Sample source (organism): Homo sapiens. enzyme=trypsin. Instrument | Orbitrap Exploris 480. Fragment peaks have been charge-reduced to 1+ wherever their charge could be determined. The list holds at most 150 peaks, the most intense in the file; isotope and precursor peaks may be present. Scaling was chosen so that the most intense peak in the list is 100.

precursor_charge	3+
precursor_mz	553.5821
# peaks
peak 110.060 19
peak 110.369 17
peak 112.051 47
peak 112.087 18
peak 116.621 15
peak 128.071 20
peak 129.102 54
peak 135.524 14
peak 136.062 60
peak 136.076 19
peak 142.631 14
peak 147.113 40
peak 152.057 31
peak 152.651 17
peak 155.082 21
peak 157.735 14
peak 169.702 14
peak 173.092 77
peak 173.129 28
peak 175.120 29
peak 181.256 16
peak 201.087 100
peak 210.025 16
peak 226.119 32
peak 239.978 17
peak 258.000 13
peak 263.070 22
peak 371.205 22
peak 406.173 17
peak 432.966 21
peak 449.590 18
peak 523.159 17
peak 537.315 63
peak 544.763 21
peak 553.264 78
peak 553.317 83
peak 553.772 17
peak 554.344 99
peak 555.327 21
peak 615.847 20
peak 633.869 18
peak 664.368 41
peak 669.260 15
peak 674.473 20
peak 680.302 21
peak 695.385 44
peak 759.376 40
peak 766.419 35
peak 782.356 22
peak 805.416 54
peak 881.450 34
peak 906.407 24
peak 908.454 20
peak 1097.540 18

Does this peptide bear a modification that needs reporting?
Yes. What should be reported: oxidation on M5.

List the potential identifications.
1) AEVDM[Oxidation]DTDAPQVSHK | almost certain

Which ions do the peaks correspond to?
201.087 b(2); 173.092 a(2); 129.102 y(1)-18; 695.385 y(6); 147.113 y(1); 766.419 y(7); 881.450 y(8); 371.205 y(3); 680.302 y(12)^2

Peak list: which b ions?
b2.

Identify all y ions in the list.
y1, y3, y6, y7, y8 and y12.